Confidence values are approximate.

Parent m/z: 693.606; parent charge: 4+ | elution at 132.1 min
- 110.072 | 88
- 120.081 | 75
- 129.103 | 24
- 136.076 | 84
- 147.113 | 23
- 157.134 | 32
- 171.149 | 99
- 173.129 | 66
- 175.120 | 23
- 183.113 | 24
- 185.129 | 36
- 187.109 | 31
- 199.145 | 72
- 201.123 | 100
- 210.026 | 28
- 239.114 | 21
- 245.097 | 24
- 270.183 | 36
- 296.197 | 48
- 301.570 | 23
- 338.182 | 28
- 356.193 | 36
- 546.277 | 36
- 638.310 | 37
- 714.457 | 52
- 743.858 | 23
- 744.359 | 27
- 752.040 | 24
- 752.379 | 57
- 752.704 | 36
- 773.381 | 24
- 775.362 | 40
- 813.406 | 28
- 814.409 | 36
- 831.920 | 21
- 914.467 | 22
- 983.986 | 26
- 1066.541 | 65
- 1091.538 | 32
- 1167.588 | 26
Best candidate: VVAIAPM[Oxidation]VM[Oxidation]DLLNLQENLHHYYR [90%]
Formula: C124H195N33O35S2
Share of listed intensity explained: 39%
Backbone bonds with an ion: 9 of 22
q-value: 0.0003
Measured neutral mass: 2770.395 Da
Order taken from the database: I4-A5, P6-M9, D10-L12, N13-L18, H20-Y21
What each peak is: 110.072: immonium H; 136.076: immonium Y; 171.149: a_2; 175.120: y_1; 199.145: b_2; 270.183: b_3; 338.182: y_2; 356.193: internal-NLQ; 638.310: y_4; 743.858: y_11²⁺; 744.359: y_11²⁺ isotope; 773.381: y_18³⁺; 775.362: y_5; 914.467: y_14²⁺

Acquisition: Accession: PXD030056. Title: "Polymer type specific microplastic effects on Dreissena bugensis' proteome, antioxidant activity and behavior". The sample was prepared from Dreissena rostriformis bugensis. Experimental condition: material: digestive gland. Proteolysis: trypsin. Tandem mass spectra were obtained on Q Exactive HF-X.